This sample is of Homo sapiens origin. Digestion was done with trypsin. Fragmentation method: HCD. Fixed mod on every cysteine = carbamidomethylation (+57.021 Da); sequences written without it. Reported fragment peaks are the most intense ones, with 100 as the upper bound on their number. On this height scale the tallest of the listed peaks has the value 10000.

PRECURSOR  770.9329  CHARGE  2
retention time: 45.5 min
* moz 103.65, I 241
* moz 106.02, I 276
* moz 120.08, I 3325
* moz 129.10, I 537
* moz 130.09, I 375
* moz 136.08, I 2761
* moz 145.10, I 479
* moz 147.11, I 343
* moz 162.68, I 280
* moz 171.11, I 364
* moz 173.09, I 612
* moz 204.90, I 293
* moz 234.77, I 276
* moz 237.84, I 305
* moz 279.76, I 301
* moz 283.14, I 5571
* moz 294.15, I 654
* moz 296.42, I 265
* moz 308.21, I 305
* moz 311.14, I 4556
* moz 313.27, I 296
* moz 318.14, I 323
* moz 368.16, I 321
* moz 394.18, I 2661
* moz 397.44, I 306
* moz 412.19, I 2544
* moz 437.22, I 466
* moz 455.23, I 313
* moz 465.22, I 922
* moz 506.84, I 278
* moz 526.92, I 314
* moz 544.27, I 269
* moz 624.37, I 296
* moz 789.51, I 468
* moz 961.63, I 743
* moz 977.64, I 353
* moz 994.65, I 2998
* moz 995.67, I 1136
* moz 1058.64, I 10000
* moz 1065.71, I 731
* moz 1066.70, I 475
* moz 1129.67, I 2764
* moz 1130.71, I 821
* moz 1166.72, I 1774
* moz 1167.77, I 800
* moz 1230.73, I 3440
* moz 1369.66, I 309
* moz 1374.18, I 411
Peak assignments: imm(F) (120.08), y1-H2O (129.10), y1-NH3 (130.09), imm(Y) (136.08), int(TA-CO) (145.10), y1 (147.11), int(TA) (173.09), a2 (283.14), y2 (294.15), b2 (311.14), b3-H2O (394.18), b3 (412.19), b4-H2O (465.22), b11++ (624.37), y9 (1058.64), y10 (1129.67), y11 (1230.73)
Assignment: FYTAPTAIRLLM[Oxidation]K [0.99]
Modified residues: oxidation on M12; Precursor error: +1.9 ppm; Intensity explained: 71%; Cleavages seen: 5 of 12; Source protein: Acetyl-coenzyme A synthetase, cytoplasmic (ACSS2, Q9NR19); Location: 406-418; Taxon: Homo sapiens; Measured neutral mass: 1539.851 Da